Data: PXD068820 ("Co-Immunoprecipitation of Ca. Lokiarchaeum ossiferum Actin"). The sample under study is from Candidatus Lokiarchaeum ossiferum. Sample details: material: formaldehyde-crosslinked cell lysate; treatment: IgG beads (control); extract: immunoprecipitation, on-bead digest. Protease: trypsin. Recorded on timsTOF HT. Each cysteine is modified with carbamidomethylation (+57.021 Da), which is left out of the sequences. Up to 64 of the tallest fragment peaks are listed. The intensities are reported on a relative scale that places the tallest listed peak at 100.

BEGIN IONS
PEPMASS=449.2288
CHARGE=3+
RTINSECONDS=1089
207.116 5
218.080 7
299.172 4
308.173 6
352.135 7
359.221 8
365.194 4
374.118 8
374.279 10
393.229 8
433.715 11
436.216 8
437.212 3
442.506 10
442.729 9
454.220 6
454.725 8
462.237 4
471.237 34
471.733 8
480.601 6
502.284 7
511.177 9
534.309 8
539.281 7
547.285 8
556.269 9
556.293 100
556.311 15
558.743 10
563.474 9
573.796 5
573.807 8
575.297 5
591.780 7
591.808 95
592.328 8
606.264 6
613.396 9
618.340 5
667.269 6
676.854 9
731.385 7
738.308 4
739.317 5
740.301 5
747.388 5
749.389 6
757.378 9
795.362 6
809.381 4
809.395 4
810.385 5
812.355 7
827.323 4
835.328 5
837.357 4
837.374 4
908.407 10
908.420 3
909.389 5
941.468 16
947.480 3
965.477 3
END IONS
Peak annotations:
374.279  y3
618.340  y5
747.388  y6
442.729  y7 2+
941.468  y8
471.237  y8 2+
556.293  y10 2+
591.808  y11 2+
462.237  b5
365.194  y6-H2O 2+
433.715  y7-H2O 2+
547.285  y10-H2O 2+
591.780  b11-NH3 2+
207.116  a2
299.172  internal AGIG
308.173  internal IGH
374.118  internal EED
437.212  internal IGHE
511.177  internal HEED
Suggested sequence: YAGIGHEEDVKK
Confidence: 99%
Other possibilities: -
Modified residues: none | Monoisotopic mass: 1344.6674 Da | Bonds covered: 7 of 11 | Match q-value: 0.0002 | Species: Candidatus Lokiarchaeum | Measured neutral mass: 1344.665 Da | Stretches of unproven order: G3-I4, E8-D9, V10-K12